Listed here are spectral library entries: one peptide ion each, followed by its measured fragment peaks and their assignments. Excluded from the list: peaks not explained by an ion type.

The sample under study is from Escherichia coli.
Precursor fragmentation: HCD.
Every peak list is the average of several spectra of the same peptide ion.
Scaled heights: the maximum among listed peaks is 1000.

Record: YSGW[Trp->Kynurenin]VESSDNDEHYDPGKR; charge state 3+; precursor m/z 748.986
175.12  120 "y1" / 223.11  193 "a2" / 233.09  38 "b2-H2O" / 248.10  116 "internal GW[Trp->Kynurenin]" / 251.10  189 "b2" / 290.11  60 "b3-H2O" /
335.13  123 "internal SGW[Trp->Kynurenin]" / 347.17  36 "internal GW[Trp->Kynurenin]V" / 434.20  37 "internal SGW[Trp->Kynurenin]V" / 457.29  1000 "y4" / 498.20  97 "b4" / 572.31  52 "y5" /
615.78  40 "y10²⁺" / 673.29  29 "y11²⁺" / 716.81  65 "y12²⁺" / 735.38  65 "y6" / 760.32  181 "y13²⁺" / 815.84  99 "y14-H2O²⁺" /
824.84  276 "y14²⁺" / 872.43  58 "y7" / 874.38  186 "y15²⁺" / 997.93  99 "y17²⁺" / 1001.48  40 "y8" / 1041.45  72 "y18²⁺" /
1519.63  28 "y13"
Reliability: confident

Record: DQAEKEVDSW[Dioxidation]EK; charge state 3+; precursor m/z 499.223
101.07  102 "Q immonium" / 102.06  144 "E immonium" / 129.10  1000 "y1-H2O" / 130.09  179 "y1-NH3" / 147.11  263 "y1" / 173.09  141 "internal AE-CO" /
201.09  80 "internal AE" / 226.08  126 "b2-H2O" / 227.07  239 "b2-NH3" / 244.09  432 "b2" / 276.16  255 "y2" / 458.23  116 "internal AEKE" /
526.75  122 "y8²⁺" / 563.24  86 "y4-H2O" / 581.26  253 "y4" / 626.79  114 "y10²⁺" / 678.27  101 "y5-H2O" / 696.28  331 "y5" /
701.31  108 "b6" / 795.35  186 "y6" / 924.40  194 "y7"
Reliability: confident